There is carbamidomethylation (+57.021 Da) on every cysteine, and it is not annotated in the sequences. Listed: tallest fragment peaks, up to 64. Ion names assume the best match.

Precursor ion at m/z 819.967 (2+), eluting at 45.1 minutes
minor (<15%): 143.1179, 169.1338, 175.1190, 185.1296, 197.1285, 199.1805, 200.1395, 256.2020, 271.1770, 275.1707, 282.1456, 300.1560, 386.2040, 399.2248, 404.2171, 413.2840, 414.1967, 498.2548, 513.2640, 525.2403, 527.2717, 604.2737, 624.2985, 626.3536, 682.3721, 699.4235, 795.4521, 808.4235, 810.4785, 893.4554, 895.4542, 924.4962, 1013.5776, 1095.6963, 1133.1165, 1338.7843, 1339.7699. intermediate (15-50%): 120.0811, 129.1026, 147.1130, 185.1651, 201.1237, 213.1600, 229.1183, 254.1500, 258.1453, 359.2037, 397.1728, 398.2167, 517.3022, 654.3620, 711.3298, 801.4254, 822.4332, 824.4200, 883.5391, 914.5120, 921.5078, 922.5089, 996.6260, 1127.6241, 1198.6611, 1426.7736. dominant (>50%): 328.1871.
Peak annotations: y1 (147.11) | y2 (275.17) | y3 (404.22) | y4 (517.30) | y5 (654.36) | y6 (801.43) | y7 (914.51) | y8 (1013.58) | y9 (1127.62) | y10 (1198.66) | y12 (1426.77) | b2 (213.16) | b3 (328.19) | b6 (626.35) | y1-H2O (129.10) | y2-NH3 (258.15) | y3-H2O (386.20) | a2 (185.17) | int. IA (185.13) | int. LD-CO (201.12) | int. LD (229.12) | int. DIA (300.16) | int. LFH (398.22) | int. DIAN (414.20) | imm F (120.08)
Suggested sequence: VLDIANVLFHLEQK, 99%
Mods: none; Chemical formula: C76H123N19O21; Share of listed intensity explained: 54%; Bond coverage: 12 of 13; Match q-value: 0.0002; Stretches of unproven order: V1-L2
Likely co-fragmented peptide: LILSEHEVPPFFDLKPVSVDLALGESGSFK/4 at m/z 818.44, with y7 (711.33) | b7 (822.43) | y8 (824.42) | y9 (895.45) | b8 (921.51)

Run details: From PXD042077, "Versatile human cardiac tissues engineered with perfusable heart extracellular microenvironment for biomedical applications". The origin of the sample is Sus scrofa domesticus. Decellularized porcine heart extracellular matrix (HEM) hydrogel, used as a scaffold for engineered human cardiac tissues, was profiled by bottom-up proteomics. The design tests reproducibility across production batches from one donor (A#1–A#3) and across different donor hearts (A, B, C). Protease: trypsin. Setup: Q Exactive HF, HCD.